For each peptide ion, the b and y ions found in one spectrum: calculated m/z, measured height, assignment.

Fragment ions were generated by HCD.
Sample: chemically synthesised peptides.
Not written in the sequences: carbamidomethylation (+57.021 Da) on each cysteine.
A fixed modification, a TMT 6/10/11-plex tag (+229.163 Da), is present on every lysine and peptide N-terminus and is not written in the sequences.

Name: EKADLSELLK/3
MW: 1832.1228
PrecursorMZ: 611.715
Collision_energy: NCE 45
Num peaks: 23
358.7390 5 b2^2+
359.2128 14 b1
376.2757 54 y1
394.2575 4 b3^2+
451.7710 100 b4^2+
489.3598 32 y2
508.3130 11 b5^2+
551.8290 21 b6^2+
602.4438 14 y3
616.3503 33 b7^2+
672.8924 6 b8^2+
716.4707 5 b2
729.4344 1 b9^2+
731.4865 8 y4
737.9659 3 y9^2+
787.5078 3 b3
818.5185 12 y5
902.5347 18 b4
931.6025 11 y6
1015.6188 4 b5
1102.6509 5 b6
1231.6935 9 b7
1344.7775 2 b8

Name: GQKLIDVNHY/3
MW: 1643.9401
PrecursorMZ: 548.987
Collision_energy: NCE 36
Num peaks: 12
182.0812 2 y1
319.1401 11 y2
386.7577 6 b3^2+
415.2502 1 b2
433.1830 1 y3
443.2997 12 b4^2+
499.8418 9 b5^2+
532.2514 1 y4
557.3552 100 b6^2+
606.8895 21 b7^2+
663.9109 58 b8^2+
1113.7032 2 b6

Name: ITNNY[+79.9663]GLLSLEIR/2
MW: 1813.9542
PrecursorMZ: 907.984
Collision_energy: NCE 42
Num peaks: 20
175.1190 82 y1
288.2030 100 y2
343.2543 64 b1
417.2456 12 y3
444.3019 22 b2
530.3297 14 y4
558.3448 17 b3
617.3617 21 y5
672.3878 23 b4
730.4457 10 y6
843.5298 4 y7
900.5513 13 y8
915.4175 9 b5
972.4389 27 b6
1085.5229 17 b7
1143.5809 4 y9
1198.6071 2 b8
1257.6239 7 y10
1371.6667 3 y11
1472.7145 7 y12

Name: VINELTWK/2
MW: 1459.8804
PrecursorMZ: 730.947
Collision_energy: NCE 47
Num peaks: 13
329.2386 100 b1
376.2757 45 y1
442.3227 33 b2
556.3656 33 b3
562.3550 27 y2
663.4027 16 y3
685.4082 44 b4
776.4868 6 y4
798.4922 13 b5
899.5400 4 b6
905.5294 2 y5
1019.5723 3 y6
1132.6564 1 y7

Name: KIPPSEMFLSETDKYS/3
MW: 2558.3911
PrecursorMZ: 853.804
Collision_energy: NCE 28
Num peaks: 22
350.7597 29 b2^2+
399.2861 7 b3^2+
491.3285 6 b5^2+
555.8498 31 b6^2+
586.3058 6 y8^2+
587.4281 9 b1
621.3701 47 b7^2+
626.3711 20 y3
694.9042 100 b8^2+
700.5121 27 b2
741.3980 16 y4
751.4463 98 b9^2+
794.9623 29 b10^2+
842.4457 31 y5
859.4836 20 b11^2+
910.0074 10 b12^2+
930.4504 24 y14^2+
967.5209 20 b13^2+
971.4883 20 y6
1058.5204 53 y7
1171.6044 22 y8
1318.6729 13 y9

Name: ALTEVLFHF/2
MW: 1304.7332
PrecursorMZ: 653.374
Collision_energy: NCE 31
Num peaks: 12
301.2073 4 b1
303.1452 61 y2
414.2914 5 b2
450.2136 12 y3
515.3391 4 b3
563.2977 4 y4
570.8344 20 b8^2+
644.3817 41 b4
662.3661 2 y5
743.4501 68 b5
856.5341 100 b6
1003.6025 70 b7

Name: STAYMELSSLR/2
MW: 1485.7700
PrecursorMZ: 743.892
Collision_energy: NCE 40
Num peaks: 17
175.1190 94 y1
288.2030 18 y2
317.2022 47 b1
375.2350 10 y3
418.2499 34 b2
462.2671 11 y4
489.2870 60 b3
575.3511 41 y5
652.3503 100 b4
783.3909 55 b5
835.4342 12 y7
912.4334 79 b6
998.4976 22 y8
1025.5175 17 b7
1069.5347 18 y9
1112.5496 12 b8
1170.5823 20 y10

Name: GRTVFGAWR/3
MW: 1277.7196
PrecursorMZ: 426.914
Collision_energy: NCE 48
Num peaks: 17
175.1190 100 y1
222.1500 25 b2^2+
272.6739 10 b3^2+
287.1917 27 b1
322.2081 3 b4^2+
361.1983 14 y2
395.7423 4 b5^2+
424.2530 19 b6^2+
432.2354 9 y3
459.7716 2 b7^2+
489.2568 46 y4
544.3405 2 b3
636.3253 36 y5
735.3937 12 y6
790.4773 3 b5
836.4413 6 y7
847.4988 5 b6

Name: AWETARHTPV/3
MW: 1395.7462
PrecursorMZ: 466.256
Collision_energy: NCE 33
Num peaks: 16
215.1390 100 y2
301.2073 7 b1
316.1867 4 y3
391.2194 1 y7^2+
472.7612 34 b6^2+
487.2866 11 b2
541.2906 31 b7^2+
591.8145 30 b8^2+
609.3467 2 y5
616.3292 15 b3
640.3409 1 b9^2+
680.3839 3 y6
717.3769 3 b4
781.4315 3 y7
788.4140 2 b5
944.5151 2 b6

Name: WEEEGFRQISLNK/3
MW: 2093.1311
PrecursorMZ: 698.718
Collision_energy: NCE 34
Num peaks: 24
302.2050 2 y3^2+
376.2757 51 y1
416.2495 33 b1
490.3187 66 y2
544.3429 6 y7^2+
545.2921 36 b2
582.2878 68 b7^2+
603.4027 35 y3
617.8771 5 y8^2+
646.3878 100 y9^2+
674.3347 45 b3
690.4348 96 y4
702.8591 9 b9^2+
710.9091 64 y10^2+
746.3751 9 b10^2+
775.4304 28 y11^2+
802.9172 4 b11^2+
803.3773 38 b4
803.5188 21 y5
839.9517 34 y12^2+
859.9386 8 b12^2+
931.5774 19 y6
1007.4672 16 b6
1291.7684 2 y9

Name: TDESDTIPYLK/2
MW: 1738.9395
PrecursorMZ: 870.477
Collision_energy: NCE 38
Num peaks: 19
331.2179 11 b1
376.2757 50 y1
446.2448 42 b2
489.3598 27 y2
575.2874 15 b3
652.4232 7 y3
662.3195 7 b4
705.3717 3 y10^2+
749.4759 100 y4
777.3464 62 b5
862.5599 5 y5
878.3940 49 b6
991.4781 25 b7
1078.6345 1 y7
1088.5309 2 b8
1165.6666 2 y8
1251.5942 3 b9
1294.7092 1 y9
1364.6783 2 b10

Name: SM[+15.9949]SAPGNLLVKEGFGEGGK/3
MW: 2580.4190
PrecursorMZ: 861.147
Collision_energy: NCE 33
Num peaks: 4
622.3068 50 b4
851.4841 50 b12^2+
880.4726 100 y7
980.5670 100 y15^2+